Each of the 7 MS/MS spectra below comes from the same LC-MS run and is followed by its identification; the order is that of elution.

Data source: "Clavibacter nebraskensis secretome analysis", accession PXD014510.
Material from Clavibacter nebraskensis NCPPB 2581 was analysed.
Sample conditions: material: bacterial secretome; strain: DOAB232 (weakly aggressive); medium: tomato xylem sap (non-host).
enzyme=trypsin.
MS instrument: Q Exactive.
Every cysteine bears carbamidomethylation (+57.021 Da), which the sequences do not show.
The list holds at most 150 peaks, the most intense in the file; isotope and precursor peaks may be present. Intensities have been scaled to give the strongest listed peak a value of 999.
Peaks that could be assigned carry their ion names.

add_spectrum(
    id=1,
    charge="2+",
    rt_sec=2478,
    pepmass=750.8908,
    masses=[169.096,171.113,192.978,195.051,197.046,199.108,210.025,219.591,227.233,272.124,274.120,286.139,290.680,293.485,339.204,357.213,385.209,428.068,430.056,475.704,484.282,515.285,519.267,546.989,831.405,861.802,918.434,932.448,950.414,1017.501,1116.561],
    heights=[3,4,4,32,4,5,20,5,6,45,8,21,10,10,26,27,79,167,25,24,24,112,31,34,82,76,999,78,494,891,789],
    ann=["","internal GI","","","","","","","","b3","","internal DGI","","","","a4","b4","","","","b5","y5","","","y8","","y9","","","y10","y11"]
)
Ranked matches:
1) VDGIVVSMANPDGVK [0.90]
Modifications: none | Formula: C64H109N17O22S | Calculated mass: 1499.7654 Da | Taxon: Clavibacter nebraskensis | Measured neutral mass: 1499.767 Da

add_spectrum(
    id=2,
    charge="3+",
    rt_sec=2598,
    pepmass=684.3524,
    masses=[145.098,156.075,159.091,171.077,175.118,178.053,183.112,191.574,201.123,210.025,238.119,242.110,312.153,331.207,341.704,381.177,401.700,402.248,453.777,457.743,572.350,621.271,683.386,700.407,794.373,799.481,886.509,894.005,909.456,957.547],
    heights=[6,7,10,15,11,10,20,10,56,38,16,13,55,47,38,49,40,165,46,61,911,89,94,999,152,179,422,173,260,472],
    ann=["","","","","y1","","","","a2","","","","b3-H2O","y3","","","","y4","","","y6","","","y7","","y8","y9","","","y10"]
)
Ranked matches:
1) EVTSTGPGTYTASVQGLAGVR [0.90]
Modifications: none | Formula: C87H143N25O32 | Calculated mass: 2050.0331 Da | Taxon: Clavibacter nebraskensis | Measured neutral mass: 2050.035 Da

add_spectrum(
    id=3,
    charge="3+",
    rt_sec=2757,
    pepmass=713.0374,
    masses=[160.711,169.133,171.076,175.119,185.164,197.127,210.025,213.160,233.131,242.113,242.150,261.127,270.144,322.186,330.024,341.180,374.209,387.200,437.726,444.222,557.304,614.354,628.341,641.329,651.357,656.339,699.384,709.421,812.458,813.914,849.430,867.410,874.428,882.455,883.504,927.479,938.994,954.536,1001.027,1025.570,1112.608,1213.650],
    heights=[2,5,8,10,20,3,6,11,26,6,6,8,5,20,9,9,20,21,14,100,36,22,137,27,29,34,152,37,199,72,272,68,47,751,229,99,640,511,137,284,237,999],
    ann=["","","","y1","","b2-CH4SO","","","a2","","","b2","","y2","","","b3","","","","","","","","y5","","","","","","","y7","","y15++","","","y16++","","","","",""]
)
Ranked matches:
1) M(ox)LIAQRPTLTEESISEFR [0.90]
Modifications: oxidation on M1 | Formula: C92H153N25O31S | Calculated mass: 2136.0885 Da | Taxon: Clavibacter nebraskensis | Measured neutral mass: 2136.090 Da
Further peaks fit a co-eluting peptide: VITSAAALAALGPDR/2 at m/z 713.41, with 213.160 b2; 387.200 y3; 444.222 y4; 557.304 y5; 614.354 b7; 628.341 y6; 812.458 y8; 883.504 y9; 954.536 y10; 1025.570 y11; 1112.608 y12; 1213.650 y13

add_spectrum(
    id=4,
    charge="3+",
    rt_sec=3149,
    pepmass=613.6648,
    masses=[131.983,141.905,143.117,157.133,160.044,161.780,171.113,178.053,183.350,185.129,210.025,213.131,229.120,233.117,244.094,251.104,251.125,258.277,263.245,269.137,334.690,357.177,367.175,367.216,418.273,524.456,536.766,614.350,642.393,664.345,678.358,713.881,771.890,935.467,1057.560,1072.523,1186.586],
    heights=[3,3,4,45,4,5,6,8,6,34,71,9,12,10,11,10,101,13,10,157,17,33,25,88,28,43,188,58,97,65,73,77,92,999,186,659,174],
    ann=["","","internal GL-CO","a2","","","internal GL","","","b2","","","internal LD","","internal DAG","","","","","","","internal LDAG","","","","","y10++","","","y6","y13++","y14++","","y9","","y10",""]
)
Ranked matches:
1) ALLDAGLLHGDVMTVTGR [0.90]
Modifications: none | Formula: C79H135N23O25S | Calculated mass: 1837.9720 Da | Taxon: Clavibacter nebraskensis | Measured neutral mass: 1837.973 Da

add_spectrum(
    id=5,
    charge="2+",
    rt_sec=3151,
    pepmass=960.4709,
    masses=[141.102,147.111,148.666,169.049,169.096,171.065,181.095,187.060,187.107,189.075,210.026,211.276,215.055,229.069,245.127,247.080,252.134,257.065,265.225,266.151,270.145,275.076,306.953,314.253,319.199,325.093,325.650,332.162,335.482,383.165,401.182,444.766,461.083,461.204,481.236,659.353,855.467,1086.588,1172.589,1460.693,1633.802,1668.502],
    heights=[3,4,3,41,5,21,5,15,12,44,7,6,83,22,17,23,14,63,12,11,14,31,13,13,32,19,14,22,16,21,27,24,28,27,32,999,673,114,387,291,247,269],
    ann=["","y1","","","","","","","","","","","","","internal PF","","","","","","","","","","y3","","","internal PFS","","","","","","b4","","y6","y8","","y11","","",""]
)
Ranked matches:
1) DTPFSSLSTEPVPGWTAK [0.90]
Modifications: none | Formula: C87H130N20O29 | Calculated mass: 1918.9313 Da | Taxon: Clavibacter nebraskensis | Measured neutral mass: 1918.927 Da

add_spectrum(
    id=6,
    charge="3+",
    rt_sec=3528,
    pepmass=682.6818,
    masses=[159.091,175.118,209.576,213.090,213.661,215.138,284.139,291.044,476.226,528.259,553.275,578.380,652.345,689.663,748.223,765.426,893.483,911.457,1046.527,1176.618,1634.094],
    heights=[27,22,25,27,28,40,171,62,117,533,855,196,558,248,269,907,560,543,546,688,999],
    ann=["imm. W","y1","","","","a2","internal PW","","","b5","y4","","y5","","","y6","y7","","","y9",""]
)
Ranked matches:
1) ELGIDQDVPWQLVYQSR [0.90]
Modifications: none | Formula: C92H140N24O29 | Calculated mass: 2045.0218 Da | Taxon: Clavibacter nebraskensis | Measured neutral mass: 2045.024 Da

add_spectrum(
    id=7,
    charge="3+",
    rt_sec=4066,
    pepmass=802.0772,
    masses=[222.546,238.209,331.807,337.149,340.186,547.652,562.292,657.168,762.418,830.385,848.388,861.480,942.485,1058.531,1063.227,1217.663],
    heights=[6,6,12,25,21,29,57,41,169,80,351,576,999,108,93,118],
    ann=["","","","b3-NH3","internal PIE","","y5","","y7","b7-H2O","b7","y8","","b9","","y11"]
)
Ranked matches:
1) QPQYSPFPIEEQVVSIWAGTK [0.90]
Modifications: none | Formula: C112H166N26O33 | Calculated mass: 2403.2111 Da | Taxon: Clavibacter nebraskensis | Measured neutral mass: 2403.210 Da